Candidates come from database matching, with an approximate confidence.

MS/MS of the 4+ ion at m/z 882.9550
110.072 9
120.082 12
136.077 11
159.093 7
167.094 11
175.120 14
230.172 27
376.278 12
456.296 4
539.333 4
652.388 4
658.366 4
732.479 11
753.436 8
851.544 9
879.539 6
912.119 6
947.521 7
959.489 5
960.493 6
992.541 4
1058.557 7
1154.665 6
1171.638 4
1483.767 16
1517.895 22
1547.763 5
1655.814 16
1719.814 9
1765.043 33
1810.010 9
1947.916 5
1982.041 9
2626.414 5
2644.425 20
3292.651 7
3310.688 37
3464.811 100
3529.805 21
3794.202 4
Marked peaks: y(1) +R (175.12), y(6) (732.48), y(11) (1517.90), y(13) +YE (1810.01), y(15) +GD (1982.04), b(3) +[+229.1629]-YK[+229.1629]E (879.54), b(8) (1547.76), b(10) +GD (1719.81), b(8)-CH4SO (1483.77), b(10)-CH4SO (1655.81), b(12)-CH4SO (1947.92), a(3) (851.54), Imm-F (120.08), Imm-Y (136.08), Imm-W (159.09), tag ion (230.17)
Hits:
1) [+229.1629]-YK[+229.1629]EM[+15.9949]GYWDGDYEPK[+229.1629]DTDLLALFR (confidence 0.90)
Mods: a TMT 6/10/11-plex tag on the N-terminus, a TMT 6/10/11-plex tag on K2, oxidation on M4 and a TMT 6/10/11-plex tag on K14; Elemental formula: C154[13C]12H245N32[15N]3O47S; Matched intensity: 36%; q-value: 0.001; Order not shown by the fragments: Y1-E3, M4-D8, G9-D10, Y11-E12, P13-D17, L18-F22

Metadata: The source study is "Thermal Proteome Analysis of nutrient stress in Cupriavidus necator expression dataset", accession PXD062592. Sample source (organism): Cupriavidus necator H16. Conditions of this sample: strain: H16; material: cells. Digest: trypsin. The instrument in this experiment was Q Exactive. Charge deconvolution was applied to those fragments whose charge was readable.